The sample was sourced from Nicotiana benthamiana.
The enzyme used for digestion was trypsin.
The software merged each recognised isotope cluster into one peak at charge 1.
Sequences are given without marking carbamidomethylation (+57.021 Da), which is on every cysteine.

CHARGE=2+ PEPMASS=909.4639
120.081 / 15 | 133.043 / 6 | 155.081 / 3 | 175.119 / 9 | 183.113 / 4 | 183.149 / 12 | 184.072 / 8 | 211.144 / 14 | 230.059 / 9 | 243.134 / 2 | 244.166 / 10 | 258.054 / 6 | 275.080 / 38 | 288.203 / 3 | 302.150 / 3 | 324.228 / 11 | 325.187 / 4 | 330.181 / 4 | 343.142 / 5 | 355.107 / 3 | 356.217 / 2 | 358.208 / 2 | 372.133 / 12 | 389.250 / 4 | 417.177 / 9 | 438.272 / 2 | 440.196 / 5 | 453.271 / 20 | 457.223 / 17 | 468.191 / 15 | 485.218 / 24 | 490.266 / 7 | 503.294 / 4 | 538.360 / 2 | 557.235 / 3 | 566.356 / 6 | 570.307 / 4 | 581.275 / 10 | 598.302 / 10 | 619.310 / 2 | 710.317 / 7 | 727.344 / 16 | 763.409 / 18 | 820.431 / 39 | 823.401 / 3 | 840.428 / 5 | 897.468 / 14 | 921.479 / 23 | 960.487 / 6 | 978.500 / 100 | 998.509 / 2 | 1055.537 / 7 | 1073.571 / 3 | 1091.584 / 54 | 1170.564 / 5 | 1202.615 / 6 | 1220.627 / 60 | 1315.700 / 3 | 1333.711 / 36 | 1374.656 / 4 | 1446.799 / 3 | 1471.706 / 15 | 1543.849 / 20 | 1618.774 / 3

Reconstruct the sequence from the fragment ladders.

With m/z 909.4639 and charge 2+, the precursor has a neutral mass of 1816.913 Da.

y series from the C-terminal end, starting value H2O + H+ (19.018):
y1 175.119: +156.101 = R
y2 288.203: +113.084 = L/I
y3 389.250: +101.047 = T
y4 503.294: +114.044 = N
y6 763.409: +260.115 = a mass that would fit L/I + M(+15.99), or P + Y
y7 820.431: +57.022 = G
y8 921.479: +101.048 = T
y9 978.500: +57.021 = G
y10 1091.584: +113.084 = L/I
y11 1220.627: +129.043 = E
y12 1333.711: +113.084 = L/I
y13 1446.799: +113.088 = L/I
y14 1543.849: +97.050 = P
Between the last y ion and the whole peptide (MH+): 274.07 = a mass that would fit C(+57.02) + N

Beginning at a proton (1.007), read the b ions from the N-terminus:
b2 275.080: +274.073 = a mass that would fit C(+57.02) + N
b3 372.133: +97.053 = P
b4 485.218: +113.085 = L/I
b5 598.302: +113.084 = L/I
b6 727.344: +129.042 = E
b7 840.428: +113.084 = L/I

Combined: <274.073>PLLELGTG<260.115>NTLR. These steps give only the mass of each gap. L = Leu or Ile.

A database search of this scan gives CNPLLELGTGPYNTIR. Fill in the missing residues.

274.073 Da is C(cam)N, whose residues add up to 274.074.
260.115 Da is PY, whose residues add up to 260.116.
Total: 1816.914 Da calculated, 1816.913 Da from the precursor.

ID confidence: very strong
Explained peaks: a1 = 133.04, internal GP = 155.08, y1 = 175.12, internal PL-CO = 183.15, internal PL = 211.14, internal LE = 243.13, b2-NH3 = 258.05, b2 = 275.08, y2 = 288.20, internal PLL = 324.23, internal NPL = 325.19, b3-NH3 = 355.11, internal LLE = 356.22, b3 = 372.13, y3 = 389.25, internal NPLL = 438.27, internal PLLE = 453.27, a4 = 457.22, b4-NH3 = 468.19, b4 = 485.22, y4 = 503.29, internal PLLEL = 566.36, a5 = 570.31, b5-NH3 = 581.28, b5 = 598.30, b6-NH3 = 710.32, b6 = 727.34, y6 = 763.41, y7 = 820.43, b7-NH3 = 823.40, b7 = 840.43, y8 = 921.48, y9-H2O = 960.49, y9 = 978.50, y10-H2O = 1073.57, y10 = 1091.58, y11-H2O = 1202.62, y11 = 1220.63, y12-H2O = 1315.70, y12 = 1333.71, y13 = 1446.80, y14 = 1543.85